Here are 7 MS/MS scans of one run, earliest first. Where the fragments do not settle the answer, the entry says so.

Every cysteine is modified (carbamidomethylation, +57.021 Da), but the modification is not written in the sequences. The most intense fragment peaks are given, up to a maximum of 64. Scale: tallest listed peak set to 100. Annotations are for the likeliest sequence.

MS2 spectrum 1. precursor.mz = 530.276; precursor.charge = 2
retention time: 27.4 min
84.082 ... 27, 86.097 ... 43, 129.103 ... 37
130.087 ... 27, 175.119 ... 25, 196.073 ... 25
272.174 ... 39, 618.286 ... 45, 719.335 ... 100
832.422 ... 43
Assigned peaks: 175.119 y_1 +R; 618.286 y_5; 719.335 y_6 +T; 832.422 y_7 +L; 86.097 immonium L/I
Peptide: AGVLTDEQAR [90%]
Calculated monoisotopic mass: 1058.5356 Da | Explained intensity: 62%

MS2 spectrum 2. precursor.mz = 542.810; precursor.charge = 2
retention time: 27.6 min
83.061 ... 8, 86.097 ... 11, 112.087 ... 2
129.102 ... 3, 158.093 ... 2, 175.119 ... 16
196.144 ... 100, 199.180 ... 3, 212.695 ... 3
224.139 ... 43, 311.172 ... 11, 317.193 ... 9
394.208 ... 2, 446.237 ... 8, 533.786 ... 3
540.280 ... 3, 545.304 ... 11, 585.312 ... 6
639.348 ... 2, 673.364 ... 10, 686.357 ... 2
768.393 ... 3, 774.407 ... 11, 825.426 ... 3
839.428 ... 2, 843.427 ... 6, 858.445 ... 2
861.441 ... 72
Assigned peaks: 175.119 y_1 +R; 585.312 y_6; 686.357 y_7 +T; 858.445 y_9 +TA; 158.093 y_1-NH3; 199.180 a_2; 86.097 immonium L/I; 112.087 immonium R-NH3
Peptide: ILTATPAGGQR [90%]
Calculated monoisotopic mass: 1083.6037 Da | Explained intensity: 12%

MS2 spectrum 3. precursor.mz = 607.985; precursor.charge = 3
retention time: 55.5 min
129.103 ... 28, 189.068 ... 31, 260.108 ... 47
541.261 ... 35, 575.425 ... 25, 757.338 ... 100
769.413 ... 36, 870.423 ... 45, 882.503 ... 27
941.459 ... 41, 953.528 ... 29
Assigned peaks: 189.068 b_2 +GM; 260.108 b_3 +A
Peptide: GMAAAAADHVASLERPVR [60%]
Probable second peptide in the scan: LKAGNGEVIAISEGYSSK/3 at m/z 608.32, with 541.261 y_5; 757.338 y_7; 870.423 y_8; 882.503 b_9; 941.459 y_9

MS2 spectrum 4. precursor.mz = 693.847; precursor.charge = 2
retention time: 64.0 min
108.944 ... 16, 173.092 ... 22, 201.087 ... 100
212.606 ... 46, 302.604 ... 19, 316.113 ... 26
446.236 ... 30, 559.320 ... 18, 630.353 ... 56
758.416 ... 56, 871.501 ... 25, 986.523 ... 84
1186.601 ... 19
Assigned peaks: 446.236 y_4; 559.320 y_5 +L; 630.353 y_6 +A; 758.416 y_7 +Q; 871.501 y_8 +L; 986.523 y_9 +D; 1186.601 y_11 +AE; 201.087 b_2 +AE; 173.092 a_2; 316.113 internal AED
Peptide: AEAEDLQALAAER [99%]
Calculated monoisotopic mass: 1385.6787 Da | Explained intensity: 84%

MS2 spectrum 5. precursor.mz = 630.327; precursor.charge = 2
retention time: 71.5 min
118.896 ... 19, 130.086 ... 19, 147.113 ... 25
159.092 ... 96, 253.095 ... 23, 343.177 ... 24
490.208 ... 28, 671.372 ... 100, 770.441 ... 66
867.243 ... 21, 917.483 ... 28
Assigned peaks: 147.113 y_1 +K; 671.372 y_7; 770.441 y_8 +V; 917.483 y_9 +M[+15.9949]; 343.177 b_3 +VGW; 490.208 b_4 +M[+15.9949]; 130.086 y_1-NH3; 159.092 immonium W
Peptide: VGWM[+15.9949]VGPADAIK [90%]
Calculated monoisotopic mass: 1258.6380 Da | Explained intensity: 86%

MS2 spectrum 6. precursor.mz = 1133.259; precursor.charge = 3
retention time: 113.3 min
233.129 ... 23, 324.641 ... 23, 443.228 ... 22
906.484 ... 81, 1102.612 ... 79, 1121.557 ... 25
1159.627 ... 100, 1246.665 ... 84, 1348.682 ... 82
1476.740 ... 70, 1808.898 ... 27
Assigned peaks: 906.484 y_8; 1102.612 y_10 +PV; 1159.627 y_11 +G; 1246.665 y_12 +S; 1476.740 y_14 +TE; 1121.557 b_11; 1348.682 b_13 +NL; 1808.898 b_17
Peptide: KELSSSTSTSINLPYLSLTESGPVSLSETITR [90%]
Calculated monoisotopic mass: 3396.7512 Da | Explained intensity: 89%

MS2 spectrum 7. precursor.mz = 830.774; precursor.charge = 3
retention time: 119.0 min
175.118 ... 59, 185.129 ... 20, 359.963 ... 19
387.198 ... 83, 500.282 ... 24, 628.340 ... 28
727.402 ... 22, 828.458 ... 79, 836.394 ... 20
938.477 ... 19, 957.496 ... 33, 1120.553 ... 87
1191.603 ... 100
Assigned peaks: 175.118 y_1 +R; 387.198 y_3 +PD; 500.282 y_4 +L; 628.340 y_5 +Q; 727.402 y_6 +V; 828.458 y_7 +T; 957.496 y_8 +E; 1120.553 y_9 +Y; 1191.603 y_10 +A; 185.129 b_2 +AL
Peptide: ALTTALVEAGTTAVAYETVQLPDR [90%]
Calculated monoisotopic mass: 2489.3013 Da | Explained intensity: 90%

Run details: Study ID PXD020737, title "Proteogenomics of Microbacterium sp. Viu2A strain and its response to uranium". The sample derives from Microbacterium sp. Recorded for this sample: strain: Viu2A. The proteins had been digested by trypsin. Acquisition was done on Q Exactive HF.